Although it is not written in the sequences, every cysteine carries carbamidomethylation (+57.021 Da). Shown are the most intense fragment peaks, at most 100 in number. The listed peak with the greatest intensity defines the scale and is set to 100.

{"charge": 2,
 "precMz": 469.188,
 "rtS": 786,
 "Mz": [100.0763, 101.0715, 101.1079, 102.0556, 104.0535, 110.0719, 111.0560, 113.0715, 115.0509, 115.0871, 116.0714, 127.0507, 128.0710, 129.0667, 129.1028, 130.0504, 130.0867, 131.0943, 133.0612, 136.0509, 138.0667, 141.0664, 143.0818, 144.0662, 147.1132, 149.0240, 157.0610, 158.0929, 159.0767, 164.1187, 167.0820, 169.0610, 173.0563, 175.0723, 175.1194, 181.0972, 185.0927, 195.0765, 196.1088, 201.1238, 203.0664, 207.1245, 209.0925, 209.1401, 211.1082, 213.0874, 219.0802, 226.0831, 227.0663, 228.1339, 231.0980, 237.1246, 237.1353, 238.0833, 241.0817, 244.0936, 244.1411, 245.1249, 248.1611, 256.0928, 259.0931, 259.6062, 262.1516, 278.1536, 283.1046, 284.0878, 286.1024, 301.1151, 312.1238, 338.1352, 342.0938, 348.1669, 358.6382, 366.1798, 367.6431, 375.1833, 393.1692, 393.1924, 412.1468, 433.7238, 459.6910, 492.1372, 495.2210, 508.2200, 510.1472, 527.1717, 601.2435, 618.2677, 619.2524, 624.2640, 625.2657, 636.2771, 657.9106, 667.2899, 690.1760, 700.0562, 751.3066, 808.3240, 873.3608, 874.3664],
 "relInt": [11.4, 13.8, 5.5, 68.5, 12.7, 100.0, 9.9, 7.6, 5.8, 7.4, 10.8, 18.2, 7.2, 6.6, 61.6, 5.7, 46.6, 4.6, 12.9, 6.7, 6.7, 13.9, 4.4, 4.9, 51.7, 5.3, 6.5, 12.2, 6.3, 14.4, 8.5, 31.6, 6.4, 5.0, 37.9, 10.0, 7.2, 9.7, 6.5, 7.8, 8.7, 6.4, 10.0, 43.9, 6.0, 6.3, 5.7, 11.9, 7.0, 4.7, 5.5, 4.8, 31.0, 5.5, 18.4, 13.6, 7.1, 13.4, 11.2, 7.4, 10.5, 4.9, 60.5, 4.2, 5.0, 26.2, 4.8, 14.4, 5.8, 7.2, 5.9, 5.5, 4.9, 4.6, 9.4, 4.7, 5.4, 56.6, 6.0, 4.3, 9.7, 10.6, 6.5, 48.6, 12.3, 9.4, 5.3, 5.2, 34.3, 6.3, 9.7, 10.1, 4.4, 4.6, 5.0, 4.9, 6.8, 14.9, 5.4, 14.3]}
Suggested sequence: EGDQDMSR (near certain)
Modifications: none | Calculated mass: 936.3607 Da | Intensity explained: 37% | Bonds covered: 7 of 7 | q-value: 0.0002 | Protein match: Alpha-actinin, sarcomeric (Bma-atn-1, A0A4E9FQY1) | Protein positions: 815-822 | Observed mass: 936.361 Da | Order taken from the database: none
Assigned peaks:
175.1194 → y(1)
262.1516 → y(2)
393.1924 → y(3)
508.2200 → y(4)
636.2771 → y(5)
751.3066 → y(6)
808.3240 → y(7)
158.0929 → y(1)-NH3
244.1411 → y(2)-H2O
245.1249 → y(2)-NH3
375.1833 → y(3)-H2O
618.2677 → y(5)-H2O
619.2524 → y(5)-NH3
367.6431 → y(6)-NH3²⁺
169.0610 → b(2)-H2O
284.0878 → b(3)-H2O
412.1468 → b(4)-H2O
527.1717 → b(5)-H2O
102.0556 → a(1)
159.0767 → a(2)
301.1151 → internal-GDQ
101.0715 → imm(Q)
104.0535 → imm(M)

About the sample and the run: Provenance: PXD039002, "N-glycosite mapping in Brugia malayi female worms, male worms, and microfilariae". The sample is from Brugia malayi. Experimental condition: material: whole worms; time: adult male; treatment: PNGase F deglycosylation in 18O water; extract: total tryptic peptides (no enrichment). Digest: trypsin. Acquired on Q Exactive.